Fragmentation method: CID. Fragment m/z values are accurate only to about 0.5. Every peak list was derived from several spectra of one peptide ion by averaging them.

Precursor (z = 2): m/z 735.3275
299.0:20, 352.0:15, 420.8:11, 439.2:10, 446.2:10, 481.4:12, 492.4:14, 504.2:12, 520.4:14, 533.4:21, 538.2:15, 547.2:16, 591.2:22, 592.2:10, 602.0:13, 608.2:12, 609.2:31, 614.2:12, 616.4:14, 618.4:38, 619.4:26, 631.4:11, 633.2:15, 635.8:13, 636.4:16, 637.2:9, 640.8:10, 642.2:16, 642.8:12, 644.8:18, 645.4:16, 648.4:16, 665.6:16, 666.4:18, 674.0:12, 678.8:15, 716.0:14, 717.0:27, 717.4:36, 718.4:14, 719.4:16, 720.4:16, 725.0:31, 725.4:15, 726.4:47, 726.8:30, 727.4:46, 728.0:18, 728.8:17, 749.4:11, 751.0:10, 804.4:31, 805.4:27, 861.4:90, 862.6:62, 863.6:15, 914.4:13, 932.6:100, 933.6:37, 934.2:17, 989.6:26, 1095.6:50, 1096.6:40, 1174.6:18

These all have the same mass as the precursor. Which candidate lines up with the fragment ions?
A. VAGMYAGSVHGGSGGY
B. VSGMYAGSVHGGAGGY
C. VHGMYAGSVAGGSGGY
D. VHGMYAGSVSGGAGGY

Choice B (VSGMYAGSVHGGAGGY). b and y ions matched to peaks: 4 for A, 16 for B, 4 for C and 6 for D.

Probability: 99%
Fragment assignments: y6 = 481.4; y7 = 618.4; y8 = 717.4; y9 = 804.4; y10 = 861.4; y11 = 932.6; y12 = 1095.6; b5 = 538.2; b6 = 609.2; b7 = 666.4; b10 = 989.6; b13 = 1174.6; b5-18 = 520.4; b6-18 = 591.2; b7-18 = 648.4; prec-18^2 = 726.4; b6-18 13C = 592.2; y8 13C = 718.4; y10 13C = 862.6; y11 13C = 933.6; y12 13C = 1096.6